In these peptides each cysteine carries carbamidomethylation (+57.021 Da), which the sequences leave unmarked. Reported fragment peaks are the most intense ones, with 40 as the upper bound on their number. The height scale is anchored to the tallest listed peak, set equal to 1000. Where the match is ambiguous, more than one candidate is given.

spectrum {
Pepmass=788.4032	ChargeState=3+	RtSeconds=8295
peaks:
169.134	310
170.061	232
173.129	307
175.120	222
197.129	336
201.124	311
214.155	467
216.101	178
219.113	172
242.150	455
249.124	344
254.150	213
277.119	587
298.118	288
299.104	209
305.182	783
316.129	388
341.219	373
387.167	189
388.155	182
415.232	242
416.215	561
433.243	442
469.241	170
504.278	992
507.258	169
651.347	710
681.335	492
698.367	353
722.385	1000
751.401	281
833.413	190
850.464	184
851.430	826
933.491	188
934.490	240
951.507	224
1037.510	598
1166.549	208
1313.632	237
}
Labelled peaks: 305.182: y3+, 433.243: y4+, 504.278: y5+, 651.347: y6+, 722.385: y7+, 851.430: y8+, 1037.510: y9+, 1166.549: y10+, 833.413: y15++, 242.150: b2+, 341.219: b3+, 698.367: b6+, 951.507: b9+, 415.232: y4-H2O+, 416.215: y4-NH3+, 681.335: b6-NH3+, 933.491: b9-H2O+, 214.155: a2+, 169.134: internal PV-CO, 197.129: internal PV, 219.113: internal AF, 249.124: internal FE-CO, 254.150: internal GPV, 277.119: internal FE, 298.118: internal EW-H2O, 316.129: internal EW, 387.167: internal WEA
Leading candidate: QIVWNGPVGVFEWEAFAQGTK 0.99
Formula: C112H159N27O30
Monoisotopic mass: 2362.1746 Da
Precursor error: +5.6 ppm
Precursor neutral mass: 2362.188 Da

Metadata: The sample under study is from Felis catus. Sample details: material: brain tissue; health: healthy. Digest: trypsin. Fragmentation by HCD; spectra measured on Q Exactive HF.